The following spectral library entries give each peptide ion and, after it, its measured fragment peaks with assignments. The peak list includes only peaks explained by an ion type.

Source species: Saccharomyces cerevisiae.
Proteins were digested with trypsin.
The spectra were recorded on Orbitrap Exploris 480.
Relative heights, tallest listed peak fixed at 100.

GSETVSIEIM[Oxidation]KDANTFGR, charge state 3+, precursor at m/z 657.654
moz: 749.371, rel_int: 100, annotation: y13++
moz: 717.373, rel_int: 83, annotation: y13-CH4SO++
moz: 780.363, rel_int: 75, annotation: y7
moz: 908.460, rel_int: 68, annotation: y8
moz: 102.055, rel_int: 61, annotation: E immonium
moz: 649.317, rel_int: 56, annotation: y11++
moz: 665.339, rel_int: 56, annotation: y6
moz: 991.497, rel_int: 55, annotation: y9-CH4SO
moz: 357.140, rel_int: 46, annotation: b4-H2O
moz: 798.914, rel_int: 45, annotation: y14++
moz: 256.093, rel_int: 45, annotation: b3-H2O
moz: 330.167, rel_int: 38, annotation: internal ETV
moz: 766.906, rel_int: 37, annotation: y14-CH4SO++
moz: 1055.501, rel_int: 37, annotation: y9
moz: 617.314, rel_int: 33, annotation: y11-CH4SO++
moz: 145.061, rel_int: 32, annotation: b2
moz: 849.419, rel_int: 30, annotation: y15++
moz: 640.305, rel_int: 30, annotation: y11-H2O++
moz: 584.793, rel_int: 30, annotation: y10++
moz: 127.050, rel_int: 29, annotation: b2-H2O
moz: 120.081, rel_int: 27, annotation: F immonium
moz: 528.253, rel_int: 25, annotation: y9++
moz: 117.067, rel_int: 25, annotation: a2
moz: 1104.577, rel_int: 25, annotation: y10-CH4SO
moz: 456.209, rel_int: 25, annotation: b5-H2O
moz: 705.860, rel_int: 24, annotation: y12++
moz: 175.119, rel_int: 24, annotation: y1
moz: 552.793, rel_int: 23, annotation: y10-CH4SO++
moz: 817.938, rel_int: 23, annotation: y15-CH4SO++ isotope
moz: 375.153, rel_int: 22, annotation: b4
moz: 594.304, rel_int: 20, annotation: y5
moz: 740.370, rel_int: 20, annotation: y13-H2O++
moz: 817.432, rel_int: 19, annotation: y15-CH4SO++
moz: 246.109, rel_int: 18, annotation: a3
moz: 1297.617, rel_int: 18, annotation: y11
moz: 1168.573, rel_int: 18, annotation: y10
moz: 1233.620, rel_int: 18, annotation: y11-CH4SO
moz: 673.856, rel_int: 17, annotation: y12-CH4SO++
moz: 480.258, rel_int: 15, annotation: y4
moz: 232.140, rel_int: 13, annotation: y2
Match confidence: almost certain, 99%

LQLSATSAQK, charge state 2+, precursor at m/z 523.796
moz: 805.441, rel_int: 100, annotation: y8
moz: 242.150, rel_int: 64, annotation: b2
moz: 692.357, rel_int: 58, annotation: y7
moz: 225.123, rel_int: 19, annotation: b2-NH3
moz: 534.287, rel_int: 18, annotation: y5
moz: 916.469, rel_int: 17, annotation: y9-NH3
moz: 605.326, rel_int: 17, annotation: y6
moz: 458.248, rel_int: 14, annotation: y9-H2O++
moz: 433.241, rel_int: 13, annotation: y4
moz: 214.155, rel_int: 9, annotation: a2
moz: 787.431, rel_int: 9, annotation: y8-H2O
moz: 129.102, rel_int: 9, annotation: y1-H2O
moz: 275.172, rel_int: 8, annotation: y2
moz: 147.113, rel_int: 8, annotation: y1
moz: 101.071, rel_int: 7, annotation: Q immonium
moz: 346.210, rel_int: 6, annotation: y3
moz: 258.146, rel_int: 6, annotation: y2-NH3
moz: 933.499, rel_int: 5, annotation: y9
moz: 674.345, rel_int: 5, annotation: y7-H2O
moz: 159.077, rel_int: 5, annotation: internal SA
moz: 130.087, rel_int: 5, annotation: y1-NH3
moz: 257.161, rel_int: 4, annotation: y2-H2O
moz: 200.104, rel_int: 3, annotation: internal AQ
moz: 260.124, rel_int: 3, annotation: internal SAT
moz: 337.677, rel_int: 2, annotation: y7-H2O++
moz: 355.237, rel_int: 2, annotation: b3
Match confidence: almost certain, 99%

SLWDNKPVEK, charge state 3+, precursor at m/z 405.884
moz: 173.128, rel_int: 100, annotation: a2
moz: 159.092, rel_int: 42, annotation: W immonium
moz: 472.277, rel_int: 29, annotation: y4
moz: 129.102, rel_int: 23, annotation: y1-H2O
moz: 829.440, rel_int: 17, annotation: y7
moz: 169.134, rel_int: 16, annotation: internal PV-CO
moz: 147.113, rel_int: 14, annotation: y1
moz: 197.128, rel_int: 12, annotation: internal PV
moz: 130.086, rel_int: 11, annotation: y1-NH3
moz: 508.265, rel_int: 11, annotation: y8++
moz: 201.123, rel_int: 9, annotation: b2
moz: 258.146, rel_int: 8, annotation: y2-H2O
moz: 276.155, rel_int: 8, annotation: y2
moz: 499.751, rel_int: 8, annotation: y8-NH3++
moz: 357.711, rel_int: 6, annotation: y6++
moz: 600.369, rel_int: 5, annotation: y5
moz: 302.113, rel_int: 5, annotation: internal WD
moz: 326.173, rel_int: 5, annotation: internal PVE
moz: 102.055, rel_int: 3, annotation: E immonium
moz: 415.224, rel_int: 3, annotation: y7++
moz: 375.222, rel_int: 3, annotation: y3
moz: 812.423, rel_int: 2, annotation: y7-NH3
moz: 243.145, rel_int: 2, annotation: internal NK
moz: 416.159, rel_int: 1, annotation: internal WDN
Match confidence: almost certain, 99%

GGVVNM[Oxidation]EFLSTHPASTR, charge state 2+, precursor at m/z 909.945
moz: 531.287, rel_int: 100, annotation: y5
moz: 856.424, rel_int: 84, annotation: y8
moz: 1116.579, rel_int: 68, annotation: y10
moz: 969.519, rel_int: 56, annotation: y9
moz: 1245.629, rel_int: 54, annotation: y11
moz: 214.119, rel_int: 38, annotation: b3
moz: 668.351, rel_int: 37, annotation: y6
moz: 1442.699, rel_int: 37, annotation: y13-CH4SO
moz: 769.399, rel_int: 26, annotation: y7
moz: 1506.694, rel_int: 24, annotation: y13
moz: 721.856, rel_int: 21, annotation: y13-CH4SO++
moz: 753.856, rel_int: 21, annotation: y13++
moz: 1392.682, rel_int: 14, annotation: y12
moz: 696.843, rel_int: 11, annotation: y12++
moz: 313.187, rel_int: 9, annotation: b4
moz: 363.199, rel_int: 9, annotation: y3
Match confidence: almost certain, 99%

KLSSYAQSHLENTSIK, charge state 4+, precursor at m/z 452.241
moz: 136.076, rel_int: 100, annotation: Y immonium
moz: 110.071, rel_int: 52, annotation: H immonium
moz: 129.102, rel_int: 22, annotation: y1-H2O
moz: 147.113, rel_int: 20, annotation: y1
moz: 157.061, rel_int: 17, annotation: internal SS-H2O
moz: 416.251, rel_int: 15, annotation: b4
moz: 570.288, rel_int: 15, annotation: y10-NH3++
moz: 201.124, rel_int: 12, annotation: internal LS
moz: 614.320, rel_int: 12, annotation: y11++
moz: 579.312, rel_int: 12, annotation: b5
moz: 804.447, rel_int: 11, annotation: y7
moz: 514.774, rel_int: 10, annotation: y9++
moz: 175.072, rel_int: 9, annotation: internal SS
moz: 130.086, rel_int: 9, annotation: y1-NH3
moz: 471.259, rel_int: 9, annotation: y8++
moz: 691.362, rel_int: 7, annotation: y6
moz: 569.797, rel_int: 7, annotation: y10-H2O++
moz: 398.240, rel_int: 7, annotation: b4-H2O
moz: 225.098, rel_int: 6, annotation: internal SH
moz: 260.197, rel_int: 5, annotation: y2
moz: 101.071, rel_int: 5, annotation: Q immonium
moz: 251.150, rel_int: 4, annotation: internal HL
moz: 551.316, rel_int: 4, annotation: a5
moz: 200.104, rel_int: 4, annotation: internal AQ
moz: 1028.550, rel_int: 4, annotation: y9
moz: 329.217, rel_int: 4, annotation: b3
moz: 183.113, rel_int: 4, annotation: internal LS-H2O
moz: 223.156, rel_int: 3, annotation: internal HL-CO
moz: 102.055, rel_int: 3, annotation: E immonium
moz: 347.227, rel_int: 3, annotation: y3
moz: 605.316, rel_int: 3, annotation: y11-H2O++
moz: 941.496, rel_int: 3, annotation: y8
moz: 242.185, rel_int: 2, annotation: b2
moz: 353.156, rel_int: 2, annotation: internal QSH
moz: 388.257, rel_int: 2, annotation: a4
Match confidence: almost certain, 99%